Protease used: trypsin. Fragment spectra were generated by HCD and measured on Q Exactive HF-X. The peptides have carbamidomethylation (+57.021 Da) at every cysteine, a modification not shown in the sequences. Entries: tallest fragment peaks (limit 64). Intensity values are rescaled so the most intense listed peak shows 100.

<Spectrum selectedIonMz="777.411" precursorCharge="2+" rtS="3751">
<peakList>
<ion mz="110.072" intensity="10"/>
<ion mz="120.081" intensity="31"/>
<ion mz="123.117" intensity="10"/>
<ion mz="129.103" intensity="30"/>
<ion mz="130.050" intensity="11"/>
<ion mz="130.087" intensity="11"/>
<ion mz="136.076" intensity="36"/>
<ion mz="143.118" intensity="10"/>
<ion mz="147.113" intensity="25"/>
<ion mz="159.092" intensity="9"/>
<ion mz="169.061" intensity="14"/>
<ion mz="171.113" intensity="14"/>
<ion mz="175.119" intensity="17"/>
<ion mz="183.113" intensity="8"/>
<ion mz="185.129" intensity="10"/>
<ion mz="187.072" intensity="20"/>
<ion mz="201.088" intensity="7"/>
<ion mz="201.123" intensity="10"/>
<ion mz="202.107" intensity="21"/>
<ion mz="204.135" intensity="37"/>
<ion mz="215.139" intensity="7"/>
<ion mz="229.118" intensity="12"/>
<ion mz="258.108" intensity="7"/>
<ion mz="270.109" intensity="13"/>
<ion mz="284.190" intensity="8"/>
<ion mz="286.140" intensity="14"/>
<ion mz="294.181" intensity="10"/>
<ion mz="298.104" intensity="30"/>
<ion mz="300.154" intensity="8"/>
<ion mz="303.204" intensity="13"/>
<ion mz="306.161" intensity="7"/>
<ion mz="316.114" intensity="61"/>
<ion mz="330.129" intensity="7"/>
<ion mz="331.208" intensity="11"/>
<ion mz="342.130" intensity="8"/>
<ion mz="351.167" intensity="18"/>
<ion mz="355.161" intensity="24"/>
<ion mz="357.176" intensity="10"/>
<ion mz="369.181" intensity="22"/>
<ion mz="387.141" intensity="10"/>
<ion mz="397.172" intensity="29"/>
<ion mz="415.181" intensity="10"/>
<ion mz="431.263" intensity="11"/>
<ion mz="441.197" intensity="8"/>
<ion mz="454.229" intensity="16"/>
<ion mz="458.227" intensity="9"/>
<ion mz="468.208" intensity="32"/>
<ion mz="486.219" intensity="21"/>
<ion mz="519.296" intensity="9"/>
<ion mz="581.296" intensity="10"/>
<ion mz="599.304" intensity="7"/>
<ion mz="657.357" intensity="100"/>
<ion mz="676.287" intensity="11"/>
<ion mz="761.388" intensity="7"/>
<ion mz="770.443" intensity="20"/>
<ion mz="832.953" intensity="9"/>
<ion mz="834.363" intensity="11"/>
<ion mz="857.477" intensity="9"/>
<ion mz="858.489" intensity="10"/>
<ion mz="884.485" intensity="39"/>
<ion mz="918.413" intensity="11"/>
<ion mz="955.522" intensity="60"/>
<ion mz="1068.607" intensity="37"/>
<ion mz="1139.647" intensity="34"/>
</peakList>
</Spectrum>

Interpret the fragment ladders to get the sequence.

The precursor at m/z 777.411 with charge 2+ has a neutral mass of 1552.807 Da.

With water plus a proton (19.018) as the starting point, the y ladder from the C-terminus reads:
y1 147.113: +128.095 = K
y2 204.135: +57.022 = G
y3 303.204: +99.069 = V
y4 431.263: +128.059 = Q
y6 657.357: +226.094 = a mass that would fit E + P
y7 770.443: +113.086 = L/I
y8 884.485: +114.042 = N
y9 955.522: +71.037 = A
y10 1068.607: +113.085 = L/I
y11 1139.647: +71.040 = A
The whole peptide (MH+) lies 414.17 above the last y ion, matching an unread stretch

b ladder (N-terminus first), start = proton (1.007):
b? 187.072: +186.065 = a mass that would fit W, or A + D, or E + G
b? 316.114: +129.042 = E
b? 415.181: +99.067 = V
b? 486.219: +71.038 = A
b? 599.304: +113.085 = L/I

Combined: [gap 186.065]EVALANL[gap 226.094]QVGK. These steps give only the mass of each gap. I and L are not distinguished.

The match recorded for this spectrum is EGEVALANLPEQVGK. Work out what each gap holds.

186.065 = EG (calculated 186.064)
226.094 = PE (calculated 226.095)
Peptide mass: 1552.810 Da (calculated).

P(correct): 99%
Peak labels:
657.357	y6
316.114	b3
955.522	y9
884.485	y8
204.135	y2
1068.607	y10
1139.647	y11
468.208	b5-H2O
129.103	y1-H2O
298.104	b3-H2O
397.172	b4-H2O
147.113	y1
355.161	internal PEQ
486.219	b5
770.443	y7
187.072	b2
454.229	internal NLPE
286.140	internal GEV
169.061	b2-H2O
171.113	internal VA
303.204	y3
229.118	internal EV
130.087	y1-NH3
431.263	y4
357.176	internal EQV
201.123	internal EV-CO
185.129	internal AL
415.181	b4
581.296	b6-H2O
143.118	internal VA-CO
458.227	a5
300.154	internal EVA
258.108	internal EQ
599.304	b6